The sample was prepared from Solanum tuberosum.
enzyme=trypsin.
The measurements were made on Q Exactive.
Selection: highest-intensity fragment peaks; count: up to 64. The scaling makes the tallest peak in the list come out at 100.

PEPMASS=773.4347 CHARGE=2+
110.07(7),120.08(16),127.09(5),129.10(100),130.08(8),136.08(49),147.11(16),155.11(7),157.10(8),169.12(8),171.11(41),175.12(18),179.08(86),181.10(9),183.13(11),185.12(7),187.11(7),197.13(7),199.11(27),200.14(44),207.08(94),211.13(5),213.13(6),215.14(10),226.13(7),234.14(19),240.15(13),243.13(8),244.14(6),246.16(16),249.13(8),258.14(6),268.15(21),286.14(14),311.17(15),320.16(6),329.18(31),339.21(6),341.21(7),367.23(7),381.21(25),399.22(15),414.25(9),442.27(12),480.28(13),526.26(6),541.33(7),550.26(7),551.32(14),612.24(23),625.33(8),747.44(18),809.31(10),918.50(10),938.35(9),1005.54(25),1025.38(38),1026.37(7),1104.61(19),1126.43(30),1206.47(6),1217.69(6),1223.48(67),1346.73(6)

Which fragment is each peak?
y1-H2O 129.10
b2 200.14
b3 329.18
y3 381.21
y10 1005.54
y2 234.14
y11 1104.61
y7 747.44
immonium F 120.08
y1 147.11
b3-H2O 311.17
y5 551.32
y4 480.28
b4 442.27
y9 918.50
int. PVAV 367.23
b5 541.33
y13 1346.73
y12 1217.69

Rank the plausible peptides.
1. AKEIVSGNPVAVFSK - 99%

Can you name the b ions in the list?
b2, b3, b4 and b5.

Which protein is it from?
Glutaredoxin domain-containing protein (KY290_027294, A0ABQ7UER1), residues 6 to 20.

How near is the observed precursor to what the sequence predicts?
Since the calculated m/z is 773.4354, the error works out to -0.9 ppm.

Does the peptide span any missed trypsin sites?
Yes, 1; the enzyme did not cut after K2.